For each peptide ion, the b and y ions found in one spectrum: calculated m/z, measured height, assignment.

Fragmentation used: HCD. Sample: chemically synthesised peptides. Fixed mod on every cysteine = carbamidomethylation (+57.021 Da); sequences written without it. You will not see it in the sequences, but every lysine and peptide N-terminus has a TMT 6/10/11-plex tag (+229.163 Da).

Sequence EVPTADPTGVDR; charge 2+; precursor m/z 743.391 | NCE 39
    644.336   100 "y6"
    359.213   59 "b1"
    458.281   38 "b2"
    842.446   31 "b6"
    175.119   28 "y1"
    1028.501   11 "y10"
    656.382   3 "b4"
    727.419   3 "b5"
    1127.569   3 "y11"
    290.146   2 "y2"
    446.236   2 "y4"
    555.334   1 "b3"
    759.363   1 "y7"
    931.448   1 "y9"
    1311.663   1 "b11"

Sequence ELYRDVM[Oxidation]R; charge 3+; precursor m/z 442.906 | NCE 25
    453.748   100 "b5 2+"
    576.800   97 "b7 2+"
    472.297   64 "b2"
    175.119   45 "y1"
    503.282   44 "b6 2+"
    396.234   42 "b4 2+"
    359.213   30 "b1"
    536.250   30 "y4"
    635.360   26 "b3"
    484.753   25 "y7 2+"
    322.154   9 "y2"

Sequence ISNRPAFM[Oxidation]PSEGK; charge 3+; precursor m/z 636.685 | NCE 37
    746.425   100 "y5"
    433.297   44 "y2"
    649.372   31 "y4"
    350.719   30 "b4 2+"
    373.716   30 "y5 2+"
    562.340   27 "y3"
    376.276   26 "y1"
    343.254   25 "b1"
    508.298   16 "b7 2+"
    544.329   14 "b3"
    430.286   9 "b2"
    434.764   9 "b6 2+"
    1532.773   9 "b12"
    581.816   8 "b8 2+"
    700.430   8 "b4"
    783.401   8 "y12 2+"
    1015.589   6 "b7"
    738.379   4 "b11 2+"
    604.813   3 "y9 2+"
    766.890   3 "b12 2+"

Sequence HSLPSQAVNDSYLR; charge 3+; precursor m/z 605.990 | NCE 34
    567.345   100 "b3"
    767.368   55 "y6"
    454.261   39 "b2"
    538.298   31 "y4"
    475.766   30 "b7 2+"
    866.437   28 "y7"
    440.248   25 "b6 2+"
    937.474   25 "y8"
    367.229   16 "b1"
    653.325   16 "y5"
    175.119   15 "y1"
    751.430   10 "b5"
    384.188   9 "y6 2+"
    284.176   8 "b3 2+"
    376.219   7 "b5 2+"
    1152.564   7 "y10"
    879.489   6 "b6"
    950.526   6 "b7"
    1065.532   6 "y9"
    332.703   5 "b4 2+"
    288.203   4 "y2"
    451.266   4 "y3"
    625.312   4 "y11 2+"
    227.634   3 "b2 2+"
    1249.617   3 "y11"

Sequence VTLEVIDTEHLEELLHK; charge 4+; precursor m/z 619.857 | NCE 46
    672.413   100 "b4"
    376.276   64 "y1"
    513.335   55 "y2"
    430.286   39 "b2"
    543.370   38 "b3"
    771.481   30 "b5"
    257.171   27 "y2 2+"
    329.239   22 "b1"
    626.419   17 "y3"
    997.588   8 "y6"
    999.592   8 "b7"
    683.874   7 "b10 2+"
    739.503   7 "y4"
    868.545   6 "y5"
    1229.683   6 "b9"
    884.565   5 "b6"
    1110.672   4 "y7"
    313.713   3 "y3 2+"
    624.369   3 "y8 2+"
    804.938   3 "b12 2+"
    555.840   2 "y7 2+"
    1100.640   2 "b8"
    370.255   1 "y4 2+"
    416.582   1 "y8 3+"

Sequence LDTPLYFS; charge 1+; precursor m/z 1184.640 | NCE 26
    559.329   100 "b3"
    458.281   85 "b2"
    932.529   50 "b6"
    769.466   45 "b5"
    343.254   20 "b1"
    626.318   11 "y5"
    1079.597   11 "b7"
    656.382   4 "b4"
    727.366   2 "y6"

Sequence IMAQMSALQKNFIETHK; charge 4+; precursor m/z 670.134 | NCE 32
    673.390   100 "b4"
    376.276   84 "y1"
    743.425   68 "y4"
    513.335   62 "y2"
    614.382   53 "y3"
    545.332   48 "b3"
    257.171   43 "y2 2+"
    962.500   38 "b7"
    837.975   36 "b11 2+"
    474.295   31 "b2"
    307.695   29 "y3 2+"
    856.509   26 "y5"
    911.510   26 "b12 2+"
    737.943   24 "y8 2+"
    801.972   24 "y9 2+"
    804.431   24 "b5"
    891.463   23 "b6"
    343.254   22 "b1"
    858.514   21 "y10 2+"
    937.549   20 "y12 2+"
    780.954   16 "b10 2+"
    894.033   15 "y11 2+"
    1003.577   15 "y6"
    1032.573   15 "b14 2+"
    1075.584   12 "b8"
    968.052   10 "b13 2+"
    372.216   9 "y4 2+"
    1117.620   9 "y7"
    1003.069   7 "y13 2+"
    1083.097   6 "b15 2+"
    1203.643   5 "b9"
    735.414   4 "y15 3+"
    428.758   3 "y5 2+"
    502.292   3 "y6 2+"
    559.314   3 "y7 2+"
    625.368   3 "y12 3+"
    1102.617   3 "y15 2+"
    534.984   2 "y9 3+"
    572.678   2 "y10 3+"
    1067.098   2 "y14 2+"
    492.298   1 "y8 3+"

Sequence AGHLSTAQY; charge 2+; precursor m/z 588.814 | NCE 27
    498.277   100 "b8 2+"
    867.489   42 "b7"
    434.248   28 "b7 2+"
    608.372   22 "b4"
    695.404   18 "b5"
    796.451   18 "b6"
    398.729   16 "b6 2+"
    495.288   16 "b3"
    310.140   14 "y2"
    348.206   10 "b5 2+"
    304.690   6 "b4 2+"
    182.081   3 "y1"
    381.177   3 "y3"
    995.547   3 "b8"
    482.225   2 "y4"
    569.257   2 "y5"

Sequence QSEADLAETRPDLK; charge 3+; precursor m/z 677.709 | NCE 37
    760.367   100 "b5"
    479.798   82 "y6 2+"
    489.360   82 "y2"
    701.440   77 "y4"
    636.380   74 "y9 2+"
    771.883   48 "b12 2+"
    837.449   37 "y13 2+"
    358.229   34 "b1"
    873.452   29 "b6"
    376.276   28 "y1"
    1073.531   26 "b8"
    944.489   25 "b7"
    574.303   22 "b3"
    665.844   15 "b10 2+"
    729.412   12 "y11 2+"
    445.261   11 "b2"
    604.387   11 "y3"
    645.341   11 "b4"
    351.223   9 "y4 2+"
    793.933   6 "y12 2+"
    828.426   6 "b13 2+"
    544.319   5 "y7 2+"
    693.893   5 "y10 2+"
    1158.668   5 "y8"
    429.274   3 "y5 2+"
    579.838   3 "y8 2+"
    958.588   3 "y6"
    1087.631   3 "y7"
    1174.579   3 "b9"
    1271.752   3 "y9"
    857.541   2 "y5"
    1457.816   2 "y11"
    1673.891   2 "y13"

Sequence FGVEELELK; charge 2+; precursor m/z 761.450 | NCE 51
    434.260   100 "b2"
    377.239   64 "b1"
    662.371   45 "b4"
    533.328   40 "b3"
    376.276   29 "y1"
    791.414   25 "b5"
    489.360   14 "y2"
    618.402   5 "y3"
    904.498   3 "b6"
    731.486   2 "y4"

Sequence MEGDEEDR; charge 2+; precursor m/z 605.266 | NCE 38
    175.119   100 "y1"
    662.302   70 "b4"
    290.146   48 "y2"
    548.231   45 "y4"
    1035.414   41 "b7"
    791.344   29 "b5"
    920.387   26 "b6"
    490.253   22 "b2"
    361.211   16 "b1"
    849.322   14 "y7"
    419.188   12 "y3"